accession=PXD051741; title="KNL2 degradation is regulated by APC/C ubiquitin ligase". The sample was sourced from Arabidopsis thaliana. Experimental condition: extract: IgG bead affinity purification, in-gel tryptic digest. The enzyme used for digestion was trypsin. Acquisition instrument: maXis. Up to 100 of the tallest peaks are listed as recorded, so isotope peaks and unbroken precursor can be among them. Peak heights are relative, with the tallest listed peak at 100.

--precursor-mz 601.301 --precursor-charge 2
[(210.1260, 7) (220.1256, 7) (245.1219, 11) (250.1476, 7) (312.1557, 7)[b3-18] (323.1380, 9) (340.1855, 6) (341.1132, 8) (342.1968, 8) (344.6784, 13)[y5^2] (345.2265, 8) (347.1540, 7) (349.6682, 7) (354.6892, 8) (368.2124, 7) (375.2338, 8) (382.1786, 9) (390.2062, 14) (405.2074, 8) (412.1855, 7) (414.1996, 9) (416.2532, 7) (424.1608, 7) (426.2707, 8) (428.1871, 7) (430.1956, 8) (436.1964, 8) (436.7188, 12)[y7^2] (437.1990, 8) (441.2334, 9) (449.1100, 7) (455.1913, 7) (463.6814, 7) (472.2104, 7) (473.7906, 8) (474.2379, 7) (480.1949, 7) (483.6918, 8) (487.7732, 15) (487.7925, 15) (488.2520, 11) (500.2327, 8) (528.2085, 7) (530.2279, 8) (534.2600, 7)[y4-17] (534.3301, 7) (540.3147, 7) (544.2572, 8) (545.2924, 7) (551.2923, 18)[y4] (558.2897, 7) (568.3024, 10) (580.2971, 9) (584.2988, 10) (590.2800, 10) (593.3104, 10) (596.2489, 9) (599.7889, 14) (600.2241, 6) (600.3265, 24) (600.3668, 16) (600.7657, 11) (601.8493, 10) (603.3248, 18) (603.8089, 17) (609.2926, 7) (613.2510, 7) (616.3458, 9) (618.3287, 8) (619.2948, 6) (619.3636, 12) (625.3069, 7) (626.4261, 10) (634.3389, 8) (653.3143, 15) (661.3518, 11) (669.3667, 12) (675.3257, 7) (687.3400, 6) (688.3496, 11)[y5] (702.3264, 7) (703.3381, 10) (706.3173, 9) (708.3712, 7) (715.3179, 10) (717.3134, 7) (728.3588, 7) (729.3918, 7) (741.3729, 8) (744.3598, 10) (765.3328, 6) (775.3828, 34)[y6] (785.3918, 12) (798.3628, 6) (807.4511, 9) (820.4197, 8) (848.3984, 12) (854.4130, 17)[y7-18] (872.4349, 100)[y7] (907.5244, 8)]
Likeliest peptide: DTIPSHFQTR
How sure: high
Calculated monoisotopic mass: 1200.5887 Da | Intensity explained: 21% | Cleavages seen: 4 of 9 | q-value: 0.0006 | Neutral mass: 1200.587 Da